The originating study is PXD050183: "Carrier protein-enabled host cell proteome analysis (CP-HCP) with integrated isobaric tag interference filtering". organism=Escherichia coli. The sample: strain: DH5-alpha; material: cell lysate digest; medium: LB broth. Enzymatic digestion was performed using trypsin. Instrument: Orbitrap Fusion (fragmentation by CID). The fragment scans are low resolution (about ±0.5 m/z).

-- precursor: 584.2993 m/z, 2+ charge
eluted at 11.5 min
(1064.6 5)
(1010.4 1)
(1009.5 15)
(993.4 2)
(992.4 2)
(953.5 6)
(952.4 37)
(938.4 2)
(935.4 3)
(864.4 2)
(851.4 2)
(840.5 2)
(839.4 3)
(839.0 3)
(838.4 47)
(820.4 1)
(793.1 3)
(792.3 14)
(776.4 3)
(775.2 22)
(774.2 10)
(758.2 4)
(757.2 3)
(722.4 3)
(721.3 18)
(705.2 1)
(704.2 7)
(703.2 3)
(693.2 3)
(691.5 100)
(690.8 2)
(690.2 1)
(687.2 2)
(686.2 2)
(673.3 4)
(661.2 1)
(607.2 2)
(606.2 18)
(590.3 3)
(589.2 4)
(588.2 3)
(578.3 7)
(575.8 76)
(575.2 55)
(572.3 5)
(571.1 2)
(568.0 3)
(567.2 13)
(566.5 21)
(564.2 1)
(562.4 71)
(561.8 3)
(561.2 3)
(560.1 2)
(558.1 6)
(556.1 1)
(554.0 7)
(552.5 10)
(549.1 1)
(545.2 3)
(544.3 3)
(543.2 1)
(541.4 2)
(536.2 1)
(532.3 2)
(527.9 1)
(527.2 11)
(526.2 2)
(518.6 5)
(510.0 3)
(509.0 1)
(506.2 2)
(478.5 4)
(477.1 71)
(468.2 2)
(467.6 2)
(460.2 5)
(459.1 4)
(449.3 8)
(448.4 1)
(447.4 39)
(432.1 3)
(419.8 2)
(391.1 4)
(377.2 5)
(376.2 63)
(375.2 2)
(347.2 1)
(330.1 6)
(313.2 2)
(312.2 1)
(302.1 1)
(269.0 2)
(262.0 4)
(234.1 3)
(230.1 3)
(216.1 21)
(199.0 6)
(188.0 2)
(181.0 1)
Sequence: NTNFEDAK[+229.1629]
Confidence in the match: 0.99
Close rivals: n/a
Mods: a TMT 6/10/11-plex tag on K8; Molecular formula: C47[13C]4H79N12[15N]O18; Calculated mass: 1166.5771 Da; Precursor error: +6.0 ppm; Cleavages seen: 7 of 7; Protein's organism: Escherichia coli; Precursor neutral mass: 1166.584 Da; Stretches of unproven order: none
Assignments: a2 (188.0), b2-NH3 (199.0), b2 (216.1), b3-NH3 (313.2), b3 (330.1), y1 (376.2), y1 13C (377.2), y2 (447.4), y2 13C (448.4), b4-H2O (459.1), b4-NH3 (460.2), b4 (477.1), y7^2 (527.2), y3-H2O (544.3), y3 (562.4), precursor-H2O^2 (575.2), b5-H2O (588.2), b5-NH3 (589.2), b5 (606.2), b5 13C (607.2), y4-H2O (673.3), y4 (691.5), a6 (693.2), b6-H2O (703.2), b6-NH3 (704.2), b6-NH3 13C (705.2), b6 (721.3), b6 13C (722.4), b7-H2O (774.2), b7-NH3 (775.2), b7-NH3 13C (776.4), b7 (792.3), b7 13C (793.1), y5 (838.4), y6-NH3 (935.4), y6 (952.4), y6 13C (953.5)